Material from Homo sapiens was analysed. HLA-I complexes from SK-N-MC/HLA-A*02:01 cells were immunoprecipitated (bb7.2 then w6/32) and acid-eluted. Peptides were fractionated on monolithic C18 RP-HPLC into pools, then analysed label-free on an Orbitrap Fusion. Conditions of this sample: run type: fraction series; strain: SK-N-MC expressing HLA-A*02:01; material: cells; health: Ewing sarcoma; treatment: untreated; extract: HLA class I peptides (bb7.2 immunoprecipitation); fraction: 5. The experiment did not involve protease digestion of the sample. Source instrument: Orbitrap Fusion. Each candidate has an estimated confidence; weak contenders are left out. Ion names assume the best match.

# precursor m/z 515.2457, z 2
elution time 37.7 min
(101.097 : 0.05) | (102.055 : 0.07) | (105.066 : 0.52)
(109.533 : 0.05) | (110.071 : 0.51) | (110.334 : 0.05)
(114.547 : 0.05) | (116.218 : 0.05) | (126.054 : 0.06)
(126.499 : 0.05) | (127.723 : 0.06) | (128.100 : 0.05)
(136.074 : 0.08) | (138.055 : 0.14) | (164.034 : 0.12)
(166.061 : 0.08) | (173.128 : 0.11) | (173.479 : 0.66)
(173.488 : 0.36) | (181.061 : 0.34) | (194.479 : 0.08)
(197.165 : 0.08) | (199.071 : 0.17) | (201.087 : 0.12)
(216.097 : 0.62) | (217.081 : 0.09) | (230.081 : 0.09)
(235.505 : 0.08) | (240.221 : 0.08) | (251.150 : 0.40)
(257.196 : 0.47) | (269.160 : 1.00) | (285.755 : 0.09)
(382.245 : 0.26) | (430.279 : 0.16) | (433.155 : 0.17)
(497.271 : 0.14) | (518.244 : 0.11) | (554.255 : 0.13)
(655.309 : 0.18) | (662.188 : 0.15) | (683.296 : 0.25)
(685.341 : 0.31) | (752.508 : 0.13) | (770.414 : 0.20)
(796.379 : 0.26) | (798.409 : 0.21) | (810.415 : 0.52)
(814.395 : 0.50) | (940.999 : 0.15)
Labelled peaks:
| m/z | ion |
|---|---|
| 102.055 | imm. E |
| 110.071 | imm. H |
| 199.071 | b2-NH3 |
| 216.097 | b2 |
| 251.150 | y2-H2O |
| 269.160 | y2 |
| 382.245 | y3 |
| 433.155 | int(ESTD) |
| 497.271 | y4 |
| 796.379 | y7-H2O |
| 814.395 | y7 |
Match: SQESTDIHL
Reliability: 0.99
Elemental formula: C42H68N12O18; Theoretical neutral mass: 1028.4775 Da; Matched intensity: 39%; Bonds covered: 4 of 8; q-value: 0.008